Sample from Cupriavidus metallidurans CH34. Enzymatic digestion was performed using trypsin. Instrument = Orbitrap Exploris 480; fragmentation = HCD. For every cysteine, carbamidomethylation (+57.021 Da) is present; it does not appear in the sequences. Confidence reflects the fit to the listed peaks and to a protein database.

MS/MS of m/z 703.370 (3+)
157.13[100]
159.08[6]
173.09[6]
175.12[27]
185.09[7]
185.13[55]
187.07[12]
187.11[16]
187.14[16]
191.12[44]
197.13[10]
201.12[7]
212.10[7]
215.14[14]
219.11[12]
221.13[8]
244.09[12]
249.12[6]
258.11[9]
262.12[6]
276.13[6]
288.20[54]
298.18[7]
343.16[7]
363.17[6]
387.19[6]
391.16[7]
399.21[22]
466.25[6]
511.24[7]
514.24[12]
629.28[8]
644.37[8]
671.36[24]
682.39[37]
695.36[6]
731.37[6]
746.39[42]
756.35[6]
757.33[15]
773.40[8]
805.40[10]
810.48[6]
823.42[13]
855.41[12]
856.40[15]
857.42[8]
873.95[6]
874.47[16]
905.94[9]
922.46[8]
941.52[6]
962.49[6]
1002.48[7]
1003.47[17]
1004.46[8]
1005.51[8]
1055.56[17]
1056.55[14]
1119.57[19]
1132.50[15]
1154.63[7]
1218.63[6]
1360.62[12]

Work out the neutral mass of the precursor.
2107.088 Da, the result of (m/z minus 1.00728) times 3.

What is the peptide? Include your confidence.
AILTTFNEVNMKPVM[Oxidation]DLR
Estimated probability: 98%

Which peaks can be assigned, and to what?
157.13: a2
185.13: b2
288.20: y2
746.39: y6
682.39: y6-CH4SO
175.12: y1
1119.57: y9
1055.56: y9-CH4SO
823.42: y14-CH4SO++
855.41: y14++
905.94: y15++
1154.63: y10-CH4SO
343.16: internal NEV
391.16: internal FNE
810.48: y7-CH4SO
363.17: internal TFN
1218.63: y10
873.95: y15-CH4SO++
962.49: y16++